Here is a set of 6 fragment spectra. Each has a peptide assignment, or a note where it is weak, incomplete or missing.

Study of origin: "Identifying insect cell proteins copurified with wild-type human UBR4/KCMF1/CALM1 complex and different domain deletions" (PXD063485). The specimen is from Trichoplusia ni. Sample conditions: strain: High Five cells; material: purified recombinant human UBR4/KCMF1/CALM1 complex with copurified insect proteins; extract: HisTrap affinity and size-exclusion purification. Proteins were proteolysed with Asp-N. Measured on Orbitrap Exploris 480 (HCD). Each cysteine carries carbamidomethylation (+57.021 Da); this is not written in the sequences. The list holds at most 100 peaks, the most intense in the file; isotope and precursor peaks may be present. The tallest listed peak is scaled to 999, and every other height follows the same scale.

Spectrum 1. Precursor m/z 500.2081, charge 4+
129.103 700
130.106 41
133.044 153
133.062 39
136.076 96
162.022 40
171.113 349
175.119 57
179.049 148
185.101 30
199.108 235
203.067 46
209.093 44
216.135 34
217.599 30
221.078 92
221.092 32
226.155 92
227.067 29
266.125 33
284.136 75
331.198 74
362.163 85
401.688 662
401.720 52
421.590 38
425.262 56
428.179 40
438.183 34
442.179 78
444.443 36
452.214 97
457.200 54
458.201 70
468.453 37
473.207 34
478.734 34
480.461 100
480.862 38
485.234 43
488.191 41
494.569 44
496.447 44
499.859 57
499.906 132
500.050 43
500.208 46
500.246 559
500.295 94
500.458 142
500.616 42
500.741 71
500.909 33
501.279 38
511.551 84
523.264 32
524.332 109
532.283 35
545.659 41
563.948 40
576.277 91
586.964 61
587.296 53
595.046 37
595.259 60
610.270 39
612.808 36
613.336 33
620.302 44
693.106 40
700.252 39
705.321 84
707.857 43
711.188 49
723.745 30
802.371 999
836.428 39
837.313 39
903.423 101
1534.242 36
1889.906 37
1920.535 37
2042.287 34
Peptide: DRGEHQCPKECYMKC (90%)
Calculated mass: 1996.8012 Da
Precursor error: +1.0 ppm
Order not fixed by the main ion series: D1-E4, P8-Y12, M13-K14
Assigned peaks: 133.04 imm. C(cam) | 179.05 y1 | 136.08 imm. Y | 362.16 b6^2 | 442.18 b7^2 | 458.20 b4 | 595.26 b5 | 500.21 prec^4 | 610.27 b10-18^2 | 438.18 y3 | 221.09 b4-17^2

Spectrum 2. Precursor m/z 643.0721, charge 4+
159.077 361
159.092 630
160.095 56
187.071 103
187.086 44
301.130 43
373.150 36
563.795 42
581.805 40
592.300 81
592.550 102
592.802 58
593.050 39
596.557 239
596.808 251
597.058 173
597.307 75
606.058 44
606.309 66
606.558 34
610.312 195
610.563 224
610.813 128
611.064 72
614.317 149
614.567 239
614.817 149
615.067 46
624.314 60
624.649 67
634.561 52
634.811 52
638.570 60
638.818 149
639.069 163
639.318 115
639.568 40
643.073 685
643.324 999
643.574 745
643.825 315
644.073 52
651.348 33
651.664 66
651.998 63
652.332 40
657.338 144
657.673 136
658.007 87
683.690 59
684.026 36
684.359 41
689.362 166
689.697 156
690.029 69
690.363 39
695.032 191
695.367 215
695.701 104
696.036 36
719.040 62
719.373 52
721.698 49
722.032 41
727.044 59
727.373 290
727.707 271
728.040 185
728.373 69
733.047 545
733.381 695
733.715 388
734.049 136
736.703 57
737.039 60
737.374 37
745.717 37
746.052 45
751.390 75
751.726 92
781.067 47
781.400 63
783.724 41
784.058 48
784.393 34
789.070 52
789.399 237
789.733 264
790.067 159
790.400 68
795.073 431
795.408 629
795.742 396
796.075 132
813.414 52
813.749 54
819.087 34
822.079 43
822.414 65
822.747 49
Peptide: DAWNLVSRTYSSRIQRERSNM (85%) or anything else (15%)
Calculated mass: 2568.2616 Da
Precursor error: -0.9 ppm
Order not fixed by the main ion series: S7-M21
Assigned peaks: 643.32 prec^4+i | 643.57 prec^4+2i | 733.38 y18^3+i | 643.07 prec^4 | 159.09 imm. W | 795.41 y19^3+i | 733.05 y18^3 | 795.07 y19^3 | 795.74 y19^3+2i | 733.72 y18^3+2i | 159.08 a2 | 643.83 prec^4+3i | 596.81 y19^4+i | 596.56 y19^4 | 614.57 y20^4+i | 695.37 y17^3+i | 695.03 y17^3 | 597.06 y19^4+2i | 639.07 prec-18^4+2i | 614.32 y20^4 | 614.82 y20^4+2i | 638.82 prec-18^4+i | 657.34 y16^3 | 657.67 y16^3+i | 734.05 y18^3+3i | 796.08 y19^3+3i | 639.32 prec-18^4+3i | 695.70 y17^3+2i | 187.07 b2 | 658.01 y16^3+2i | 597.31 y19^4+3i | 624.65 y15^3+i | 638.57 prec-18^4 | 624.31 y15^3 | 160.10 imm. W+i | 615.07 y20^4+3i | 696.04 y17^3+3i | 373.15 b3

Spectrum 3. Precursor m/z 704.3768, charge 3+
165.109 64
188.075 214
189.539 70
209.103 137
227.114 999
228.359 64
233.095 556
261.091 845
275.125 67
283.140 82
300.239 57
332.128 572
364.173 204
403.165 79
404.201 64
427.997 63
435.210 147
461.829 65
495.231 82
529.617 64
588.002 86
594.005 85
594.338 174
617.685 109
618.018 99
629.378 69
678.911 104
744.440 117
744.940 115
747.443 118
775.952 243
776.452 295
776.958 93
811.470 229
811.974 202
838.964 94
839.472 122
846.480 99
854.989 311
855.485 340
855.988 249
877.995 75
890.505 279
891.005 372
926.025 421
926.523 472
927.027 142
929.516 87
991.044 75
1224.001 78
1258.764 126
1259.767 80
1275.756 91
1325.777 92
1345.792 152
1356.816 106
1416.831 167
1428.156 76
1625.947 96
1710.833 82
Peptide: [Acetyl]-MSANNPRRRNSRVRNIQ (85%) or anything else (15%)
Calculated mass: 2110.1039 Da
Precursor error: +2.2 ppm
Order not fixed by the main ion series: M1-S2, P6-R12, V13-Q17
Assigned peaks: 261.09 b2 | 332.13 b3 | 233.10 a2 | 926.52 y15^2+i | 926.03 y15^2 | 891.01 y14^2+i | 776.45 y12^2 | 890.51 y14^2 | 594.34 y14^3+i | 927.03 y15^2+2i | 617.69 y15^3 | 618.02 y15^3+i | 776.96 y12^2+i | 594.01 y14^3 | 629.38 y5

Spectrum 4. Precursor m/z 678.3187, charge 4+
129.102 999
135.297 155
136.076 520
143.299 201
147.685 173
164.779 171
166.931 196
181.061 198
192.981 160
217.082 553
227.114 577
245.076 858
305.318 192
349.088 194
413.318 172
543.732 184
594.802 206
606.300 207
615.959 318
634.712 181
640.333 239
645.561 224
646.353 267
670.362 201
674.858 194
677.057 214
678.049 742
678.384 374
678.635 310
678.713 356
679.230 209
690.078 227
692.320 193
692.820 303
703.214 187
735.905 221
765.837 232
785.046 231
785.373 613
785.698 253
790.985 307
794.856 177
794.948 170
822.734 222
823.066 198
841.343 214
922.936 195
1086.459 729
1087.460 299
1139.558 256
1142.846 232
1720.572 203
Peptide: DELGSAHSGRSSAAGLKPDTYYGYHA (60%) or anything else (40%)
Assigned peaks: 245.08 b2 | 1086.46 y9 | 785.37 y23^3+i | 227.11 y2 | 217.08 a2 | 136.08 imm. Y | 692.82 b15^2+i | 1087.46 y9+i | 785.05 y23^3 | 822.73 y24^3 | 823.07 y24^3+i | 692.32 b15^2 | 543.73 y9^2

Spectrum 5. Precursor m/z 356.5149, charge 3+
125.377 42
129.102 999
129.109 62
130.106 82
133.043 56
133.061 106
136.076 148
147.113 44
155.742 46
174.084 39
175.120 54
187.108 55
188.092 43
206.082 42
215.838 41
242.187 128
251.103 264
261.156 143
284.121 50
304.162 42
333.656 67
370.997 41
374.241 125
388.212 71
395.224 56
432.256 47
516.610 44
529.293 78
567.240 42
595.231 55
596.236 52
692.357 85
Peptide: DYRCVLKN (98%)
Calculated mass: 1066.5230 Da
Precursor error: -0.1 ppm
Order not fixed by the main ion series: D1-Y2, R3-C4
Assigned peaks: 251.10 a2 | 136.08 imm. Y | 261.16 y2 | 374.24 y3 | 133.06 y1 | 529.29 internal-RCVL | 395.22 y6^2 | 133.04 imm. C(cam) | 595.23 b4

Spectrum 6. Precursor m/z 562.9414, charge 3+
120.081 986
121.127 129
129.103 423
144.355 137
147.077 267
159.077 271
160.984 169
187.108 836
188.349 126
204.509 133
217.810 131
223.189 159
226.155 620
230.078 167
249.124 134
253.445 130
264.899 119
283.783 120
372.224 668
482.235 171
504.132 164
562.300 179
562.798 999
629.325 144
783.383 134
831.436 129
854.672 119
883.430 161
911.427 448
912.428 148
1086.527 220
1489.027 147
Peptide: DNLRPEGEFEQPKQ (90%)
Calculated mass: 1685.8009 Da
Precursor error: +0.9 ppm
Order not fixed by the main ion series: D1-N2, L3-E8, E10-Q11, P12-K13
Assigned peaks: 120.08 imm. F | 372.22 y3 | 911.43 b8 | 147.08 y1 | 482.24 b4-17 | 230.08 b2 | 883.43 a8 | 912.43 b8+i | 629.33 y5